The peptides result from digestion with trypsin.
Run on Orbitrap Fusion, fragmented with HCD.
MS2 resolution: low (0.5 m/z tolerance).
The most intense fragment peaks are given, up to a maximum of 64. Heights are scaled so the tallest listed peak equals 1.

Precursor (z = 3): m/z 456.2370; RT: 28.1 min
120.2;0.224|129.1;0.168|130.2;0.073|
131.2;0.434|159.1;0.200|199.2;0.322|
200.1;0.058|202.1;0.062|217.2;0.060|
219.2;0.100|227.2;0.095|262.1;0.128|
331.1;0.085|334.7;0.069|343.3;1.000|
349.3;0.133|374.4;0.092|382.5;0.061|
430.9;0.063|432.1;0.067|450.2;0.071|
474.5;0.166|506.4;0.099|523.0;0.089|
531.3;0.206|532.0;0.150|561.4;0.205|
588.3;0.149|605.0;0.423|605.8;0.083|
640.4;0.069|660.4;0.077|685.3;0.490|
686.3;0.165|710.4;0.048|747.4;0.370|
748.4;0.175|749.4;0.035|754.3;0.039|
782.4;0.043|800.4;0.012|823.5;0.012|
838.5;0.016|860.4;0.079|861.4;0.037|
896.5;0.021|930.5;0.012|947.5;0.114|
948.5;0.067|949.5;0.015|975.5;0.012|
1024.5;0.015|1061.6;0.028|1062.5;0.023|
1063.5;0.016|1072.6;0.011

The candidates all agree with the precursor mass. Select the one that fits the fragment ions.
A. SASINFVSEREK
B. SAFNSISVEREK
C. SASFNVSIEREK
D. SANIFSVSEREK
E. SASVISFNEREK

SAFNSISVEREK, option B.

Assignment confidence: firm
Annotation: {"131.2": "a2", "605.0": "y10++", "747.4": "y6", "120.2": "imm(F)", "531.3": "y9++", "561.4": "y4", "159.1": "b2", "748.4": "y6 isotope", "129.1": "y1-H2O", "474.5": "y8++", "947.5": "y8", "374.4": "y6++", "331.1": "y5++", "860.4": "y7", "660.4": "y5", "450.2": "precursor-H2O+++", "640.4": "y11++", "432.1": "y3", "948.5": "y8 isotope", "430.9": "y7++", "861.4": "y7 isotope", "1061.6": "y9", "1062.5": "y9 isotope"}